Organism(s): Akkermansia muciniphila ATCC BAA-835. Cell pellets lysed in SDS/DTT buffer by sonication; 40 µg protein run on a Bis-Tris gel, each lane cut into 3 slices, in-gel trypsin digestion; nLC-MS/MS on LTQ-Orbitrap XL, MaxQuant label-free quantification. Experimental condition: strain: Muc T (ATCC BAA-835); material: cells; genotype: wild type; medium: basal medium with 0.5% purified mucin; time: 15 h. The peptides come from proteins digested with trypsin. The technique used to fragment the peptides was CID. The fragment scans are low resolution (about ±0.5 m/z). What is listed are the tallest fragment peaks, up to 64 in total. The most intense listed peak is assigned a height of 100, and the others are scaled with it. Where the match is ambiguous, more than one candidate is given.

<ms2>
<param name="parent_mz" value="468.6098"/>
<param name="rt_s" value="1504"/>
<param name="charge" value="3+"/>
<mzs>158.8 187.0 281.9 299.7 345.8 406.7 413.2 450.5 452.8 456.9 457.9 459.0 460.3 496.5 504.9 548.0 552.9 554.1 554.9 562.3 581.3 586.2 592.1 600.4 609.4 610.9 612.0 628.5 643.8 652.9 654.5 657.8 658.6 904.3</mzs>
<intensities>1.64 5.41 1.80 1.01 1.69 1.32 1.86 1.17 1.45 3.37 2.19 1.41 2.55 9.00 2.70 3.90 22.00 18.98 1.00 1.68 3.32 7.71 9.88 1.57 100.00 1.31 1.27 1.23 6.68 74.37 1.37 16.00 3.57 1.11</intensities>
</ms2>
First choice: VSLLSVDKSTNIK
Est. probability: 99%
PTMs: none
Chemical formula: C61H110N16O21
Calculated mass: 1402.8031 Da
Precursor mass error: +3.1 ppm
Backbone bonds with an ion: 4 of 12
Measured neutral mass: 1402.808 Da
Order taken from the database: S5-K13
Marked peaks: 187.0 [b2] | 496.5 [y9++] | 552.9 [y10++] | 581.3 [b6-H2O] | 609.4 [y11++] | 643.8 [y12-H2O++] | 652.9 [y12++]